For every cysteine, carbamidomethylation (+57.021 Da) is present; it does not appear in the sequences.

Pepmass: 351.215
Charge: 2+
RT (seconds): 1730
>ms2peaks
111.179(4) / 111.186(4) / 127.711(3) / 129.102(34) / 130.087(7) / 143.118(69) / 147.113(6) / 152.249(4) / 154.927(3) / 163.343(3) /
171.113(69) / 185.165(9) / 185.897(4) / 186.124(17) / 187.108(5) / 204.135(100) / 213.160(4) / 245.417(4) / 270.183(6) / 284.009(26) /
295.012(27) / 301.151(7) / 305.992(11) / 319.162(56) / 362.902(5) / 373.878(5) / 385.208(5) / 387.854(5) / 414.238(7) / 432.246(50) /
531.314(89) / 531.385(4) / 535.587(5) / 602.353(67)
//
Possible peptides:
#1 VAVLDGK, highly likely
Modified residues: none
Chemical formula: C31H56N8O10
Calculated monoisotopic mass: 700.4119 Da
Bond coverage: 6 of 6
Precursor neutral mass: 700.415 Da
Order taken from the database: none
Assigned peaks:
129.10: y(1)-H2O
130.09: y(1)-NH3
143.12: a(2)
147.11: y(1)
171.11: b(2)
185.17: int. VL-CO
186.12: y(2)-H2O
187.11: y(2)-NH3
204.14: y(2)
213.16: int. VL
270.18: b(3)
301.15: y(3)-H2O
319.16: y(3)
385.21: int. VLDG
414.24: y(4)-H2O
432.25: y(4)
531.31: y(5)
602.35: y(6)

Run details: This sample is of Homo sapiens origin. Fragmentation was carried out by HCD.